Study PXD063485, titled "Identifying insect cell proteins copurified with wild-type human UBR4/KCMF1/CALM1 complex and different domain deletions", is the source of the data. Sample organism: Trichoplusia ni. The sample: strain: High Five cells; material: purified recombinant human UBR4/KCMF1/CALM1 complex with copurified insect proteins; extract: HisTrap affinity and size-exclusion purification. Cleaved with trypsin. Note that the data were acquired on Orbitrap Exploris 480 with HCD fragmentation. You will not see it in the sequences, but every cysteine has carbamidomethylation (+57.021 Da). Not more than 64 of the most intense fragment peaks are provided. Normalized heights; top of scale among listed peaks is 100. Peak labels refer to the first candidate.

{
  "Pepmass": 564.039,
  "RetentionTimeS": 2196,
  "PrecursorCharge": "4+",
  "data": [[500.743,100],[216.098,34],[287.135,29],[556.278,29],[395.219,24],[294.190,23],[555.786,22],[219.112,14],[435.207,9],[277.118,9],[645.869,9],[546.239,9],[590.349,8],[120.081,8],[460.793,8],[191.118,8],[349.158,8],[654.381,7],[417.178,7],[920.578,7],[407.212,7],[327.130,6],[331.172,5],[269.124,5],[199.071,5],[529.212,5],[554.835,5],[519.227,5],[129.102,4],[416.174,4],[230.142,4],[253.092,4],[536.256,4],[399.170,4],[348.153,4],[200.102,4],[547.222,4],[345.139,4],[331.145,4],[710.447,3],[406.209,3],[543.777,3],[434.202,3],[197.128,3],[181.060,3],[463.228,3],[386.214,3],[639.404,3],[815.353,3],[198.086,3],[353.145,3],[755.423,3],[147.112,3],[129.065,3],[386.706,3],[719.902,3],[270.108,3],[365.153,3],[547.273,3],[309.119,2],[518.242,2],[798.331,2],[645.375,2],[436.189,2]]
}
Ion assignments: 129.102 -> y1-H2O, 147.112 -> y1, 460.793 -> y8 2+, 554.835 -> y10 2+, 590.349 -> y11 2+, 639.404 -> y5, 645.375 -> y12-H2O 2+, 645.869 -> y12-NH3 2+, 654.381 -> y12 2+, 710.447 -> y6, 719.902 -> y13 2+, 755.423 -> y14 2+, 798.331 -> b8-NH3, 815.353 -> b8, 920.578 -> y8
Putative IDs: {"VNEGESQAMQASTPLAAHRKK": 0.90}
Modifications: none | Formula: C93H157N31O32S | Calculated monoisotopic mass: 2252.1332 Da | Intensity explained: 13% | Bond coverage: 9 of 20 | Protein match: Uncharacterized protein LOC113504913 (LOC113504913, A0A7E5WSE6) | Neutral mass: 2252.127 Da | Order taken from the database: V1-Q7, S12-T13, P14-L15, A17-K20